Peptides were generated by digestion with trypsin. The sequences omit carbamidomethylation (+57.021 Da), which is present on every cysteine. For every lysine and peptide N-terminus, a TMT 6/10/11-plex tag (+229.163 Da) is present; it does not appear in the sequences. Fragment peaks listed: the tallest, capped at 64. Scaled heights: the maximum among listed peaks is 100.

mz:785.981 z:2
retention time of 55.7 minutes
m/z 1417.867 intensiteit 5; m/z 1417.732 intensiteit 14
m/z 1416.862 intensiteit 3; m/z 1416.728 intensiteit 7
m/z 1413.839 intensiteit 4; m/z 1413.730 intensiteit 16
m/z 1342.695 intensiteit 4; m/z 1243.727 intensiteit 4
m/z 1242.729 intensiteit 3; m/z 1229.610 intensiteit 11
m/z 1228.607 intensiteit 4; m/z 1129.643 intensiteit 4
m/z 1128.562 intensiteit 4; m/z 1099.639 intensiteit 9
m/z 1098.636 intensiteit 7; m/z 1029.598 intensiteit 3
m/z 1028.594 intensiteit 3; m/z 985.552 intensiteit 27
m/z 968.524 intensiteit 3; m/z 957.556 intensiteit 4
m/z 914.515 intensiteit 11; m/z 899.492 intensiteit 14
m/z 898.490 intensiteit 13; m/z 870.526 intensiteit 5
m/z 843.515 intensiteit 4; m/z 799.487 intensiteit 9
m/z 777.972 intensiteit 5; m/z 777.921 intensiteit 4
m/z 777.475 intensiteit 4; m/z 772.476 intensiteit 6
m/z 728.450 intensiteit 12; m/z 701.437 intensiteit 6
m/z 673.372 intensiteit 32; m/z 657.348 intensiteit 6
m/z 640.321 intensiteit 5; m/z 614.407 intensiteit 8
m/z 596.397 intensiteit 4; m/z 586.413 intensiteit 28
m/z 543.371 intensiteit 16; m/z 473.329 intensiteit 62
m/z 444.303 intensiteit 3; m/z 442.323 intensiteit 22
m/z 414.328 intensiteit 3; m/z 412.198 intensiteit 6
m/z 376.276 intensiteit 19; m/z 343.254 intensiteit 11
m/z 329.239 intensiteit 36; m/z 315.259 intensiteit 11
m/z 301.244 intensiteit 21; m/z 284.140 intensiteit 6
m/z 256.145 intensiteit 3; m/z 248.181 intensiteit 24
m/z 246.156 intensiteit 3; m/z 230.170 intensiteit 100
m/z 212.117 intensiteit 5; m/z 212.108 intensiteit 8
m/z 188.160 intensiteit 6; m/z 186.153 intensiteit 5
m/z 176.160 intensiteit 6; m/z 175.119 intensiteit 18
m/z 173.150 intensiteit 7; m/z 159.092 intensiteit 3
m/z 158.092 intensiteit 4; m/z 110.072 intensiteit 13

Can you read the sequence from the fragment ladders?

Precursor m/z = 785.981, charge = 2+, neutral mass = 1569.947 Da.

y-ion series, C-terminus onward, starting at 19.018 (water plus a proton):
y1 376.276: +357.258 = K(+229.16)
y2 473.329: +97.053 = P
y3 586.413: +113.084 = L/I
y4 701.437: +115.024 = D
y5 772.476: +71.039 = A
y6 843.515: +71.039 = A
y7 957.556: +114.041 = N
y8 1028.594: +71.038 = A
y9 1129.643: +101.049 = T
y10 1242.729: +113.086 = L/I
MH+ minus the last y ion: 328.23 = V with the terminal +229.16

b ladder (N-terminus first), start = proton (1.007):
b1 329.239: +328.232 = V with the terminal +229.16
b2 442.323: +113.084 = L/I
b3 543.371: +101.048 = T
b4 614.407: +71.036 = A
b5 728.450: +114.043 = N
b6 799.487: +71.037 = A
b7 870.526: +71.039 = A
b8 985.552: +115.026 = D
b9 1098.636: +113.084 = L/I
MH+ less water exceeds the last b ion by 454.31, corresponding to a gap that may be K(+229.16) + P (this step gives no order)

The matching peptide is VLTANAADLPK; 1569.950 Da is its calculated mass. The ladders do not distinguish L from I.

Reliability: 0.99
Peak assignments:
y1 376.276
y2 473.329
y3 586.413
y4 701.437
y5 772.476
y6 843.515
y7 957.556
y8 1028.594
y9 1129.643
y10 1242.729
b1 329.239
b2 442.323
b3 543.371
b4 614.407
b5 728.450
b6 799.487
b7 870.526
b8 985.552
b9 1098.636
b4-H2O 596.397
b8-NH3 968.524
a1 301.244
a2 414.328
parent-NH3^2+ 777.475
tag ion 230.170
parent-NH3^2+ iso1 777.972
y8 iso1 1029.598
b9 iso1 1099.639
y10 iso1 1243.727
Likely interfering peptide: LTNDIQPWQAR, 2+, precursor 785.93. Ions: y1 175.119, y2 246.156, b2 444.303, y5 657.348, b4 673.372, y7 898.490, b6 914.515, y10 1228.607